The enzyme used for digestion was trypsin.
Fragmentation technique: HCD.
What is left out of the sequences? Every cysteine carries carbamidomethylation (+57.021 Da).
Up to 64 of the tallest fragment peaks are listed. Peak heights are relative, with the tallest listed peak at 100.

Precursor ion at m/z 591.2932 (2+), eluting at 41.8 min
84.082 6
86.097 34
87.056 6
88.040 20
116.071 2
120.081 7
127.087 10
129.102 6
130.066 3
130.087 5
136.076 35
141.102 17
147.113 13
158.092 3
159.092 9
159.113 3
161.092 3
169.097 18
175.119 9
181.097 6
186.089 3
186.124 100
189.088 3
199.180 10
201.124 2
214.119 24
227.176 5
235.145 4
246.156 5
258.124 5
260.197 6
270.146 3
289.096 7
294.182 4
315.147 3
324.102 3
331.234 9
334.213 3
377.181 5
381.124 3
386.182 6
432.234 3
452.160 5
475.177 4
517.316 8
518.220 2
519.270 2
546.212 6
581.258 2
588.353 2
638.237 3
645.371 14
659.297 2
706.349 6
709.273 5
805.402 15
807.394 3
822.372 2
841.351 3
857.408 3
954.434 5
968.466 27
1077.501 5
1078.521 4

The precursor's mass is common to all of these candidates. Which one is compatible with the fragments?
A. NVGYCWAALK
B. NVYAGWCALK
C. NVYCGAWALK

C, peptide NVYCGAWALK.

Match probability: 99%
Peak assignments:
84.08  imm(K-NH3)
86.10  imm(L/I)
87.06  a1+
129.10  y1-H2O+
130.09  y1-NH3+
136.08  imm(Y)
147.11  y1+
159.09  imm(W)
186.12  a2+
214.12  b2+
258.12  internal AW
260.20  y2+
289.10  internal CGA
315.15  internal GAW
324.10  internal YC
331.23  y3+
377.18  b3+
381.12  internal YCG
386.18  internal GAWA
452.16  internal YCGA
475.18  internal CGAW
517.32  y4+
588.35  y5+
645.37  y6+
805.40  y7+
968.47  y8+